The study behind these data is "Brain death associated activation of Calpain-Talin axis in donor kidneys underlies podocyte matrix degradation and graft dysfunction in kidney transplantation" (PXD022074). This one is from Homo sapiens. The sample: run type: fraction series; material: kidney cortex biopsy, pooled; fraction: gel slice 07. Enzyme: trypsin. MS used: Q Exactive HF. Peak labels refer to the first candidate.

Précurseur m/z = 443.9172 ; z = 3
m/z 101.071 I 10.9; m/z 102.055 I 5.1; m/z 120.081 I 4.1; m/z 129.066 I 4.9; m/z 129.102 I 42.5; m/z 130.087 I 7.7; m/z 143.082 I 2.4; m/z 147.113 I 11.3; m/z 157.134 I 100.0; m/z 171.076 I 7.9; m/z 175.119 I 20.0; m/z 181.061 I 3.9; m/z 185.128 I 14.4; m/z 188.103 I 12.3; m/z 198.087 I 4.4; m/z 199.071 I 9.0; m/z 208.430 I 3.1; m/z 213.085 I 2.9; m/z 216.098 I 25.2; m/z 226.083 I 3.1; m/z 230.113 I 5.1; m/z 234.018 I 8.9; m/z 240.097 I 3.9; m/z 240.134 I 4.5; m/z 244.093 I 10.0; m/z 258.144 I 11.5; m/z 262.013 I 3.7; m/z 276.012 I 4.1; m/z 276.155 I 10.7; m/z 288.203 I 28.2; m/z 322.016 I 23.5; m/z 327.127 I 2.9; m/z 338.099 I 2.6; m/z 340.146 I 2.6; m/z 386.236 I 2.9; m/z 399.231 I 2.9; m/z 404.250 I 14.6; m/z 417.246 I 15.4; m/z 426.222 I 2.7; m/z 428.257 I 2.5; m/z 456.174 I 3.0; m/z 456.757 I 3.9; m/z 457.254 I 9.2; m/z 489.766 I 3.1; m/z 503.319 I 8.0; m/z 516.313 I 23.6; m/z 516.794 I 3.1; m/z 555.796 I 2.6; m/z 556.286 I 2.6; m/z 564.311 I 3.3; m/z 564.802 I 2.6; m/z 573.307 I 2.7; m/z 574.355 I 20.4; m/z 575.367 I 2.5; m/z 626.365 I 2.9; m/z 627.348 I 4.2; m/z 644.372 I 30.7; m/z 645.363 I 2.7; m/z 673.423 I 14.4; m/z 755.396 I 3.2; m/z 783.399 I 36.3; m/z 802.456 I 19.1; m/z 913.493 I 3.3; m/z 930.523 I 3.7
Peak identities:
m/z 147.113: y1 +K
m/z 276.155: y2 +E
m/z 404.250: y3 +K
m/z 503.319: y4 +V
m/z 574.355: y5 +A
m/z 673.423: y6 +V
m/z 930.523: y8 +QE
m/z 573.307: y10 2+ +NT
m/z 185.128: b2 +AI
m/z 129.102: y1-H2O
m/z 130.087: y1-NH3
m/z 258.144: y2-H2O
m/z 386.236: y3-H2O
m/z 913.493: y8-NH3
m/z 456.757: y8-H2O 2+
m/z 457.254: y8-NH3 2+
m/z 564.311: y10-H2O 2+
m/z 564.802: y10-NH3 2+
m/z 157.134: a2
m/z 101.071: imm Q
m/z 102.055: imm E
Top candidate: AINTQEVAVKEK
Confidence: 0.99
Lower-ranked matches: none found
Elemental formula: C57H100N16O20 | Precursor mass error: -0.2 ppm | Bond coverage: 8 of 11 | Source protein: Huntingtin-interacting protein 1 (HIP1, O00291)